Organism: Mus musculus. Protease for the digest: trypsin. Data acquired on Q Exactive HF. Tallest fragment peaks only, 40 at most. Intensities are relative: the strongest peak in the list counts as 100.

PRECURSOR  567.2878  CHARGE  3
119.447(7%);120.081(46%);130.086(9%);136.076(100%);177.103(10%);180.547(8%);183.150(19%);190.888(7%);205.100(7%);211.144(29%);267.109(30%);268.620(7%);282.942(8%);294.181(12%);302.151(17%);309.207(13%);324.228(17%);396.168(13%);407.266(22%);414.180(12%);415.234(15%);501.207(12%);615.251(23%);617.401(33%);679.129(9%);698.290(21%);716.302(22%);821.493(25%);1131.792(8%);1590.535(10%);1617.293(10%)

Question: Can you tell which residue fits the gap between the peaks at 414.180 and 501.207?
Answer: Subtraction gives 87.027, which matches the residue mass of serine (S) (87.032).

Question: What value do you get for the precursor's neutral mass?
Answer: Take the m/z, subtract 1.00728, multiply what remains by 3, and you get 1698.842 Da.

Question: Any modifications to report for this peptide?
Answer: The answer is no.

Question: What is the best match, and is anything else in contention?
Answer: HEFSNTYGFPIIFK (99%)

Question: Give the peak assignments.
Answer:
  294.181 y(2)
  407.266 y(3)
  617.401 y(5)
  309.207 y(5)²⁺
  821.493 y(7)
  267.109 b(2)
  414.180 b(3)
  501.207 b(4)
  615.251 b(5)
  716.302 b(6)
  130.086 y(1)-NH3
  396.168 b(3)-H2O
  698.290 b(6)-H2O
  183.150 internal PI-CO
  211.144 internal PI
  302.151 internal GFP
  324.228 internal PII
  415.234 internal GFPI
  120.081 imm F
  136.076 imm Y

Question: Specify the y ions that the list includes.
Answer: y2, y3, y5 and y7.

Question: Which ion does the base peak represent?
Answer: m/z: 136.076 | Ion: imm Y | Description: the immonium ion of tyrosine

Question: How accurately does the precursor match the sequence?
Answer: m/z calculated: 567.2875. Resulting error: +0.6 ppm.

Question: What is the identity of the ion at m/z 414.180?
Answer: That's b(3) at m/z 414.180, in other words the first 3 residues (HEF), charge 1+.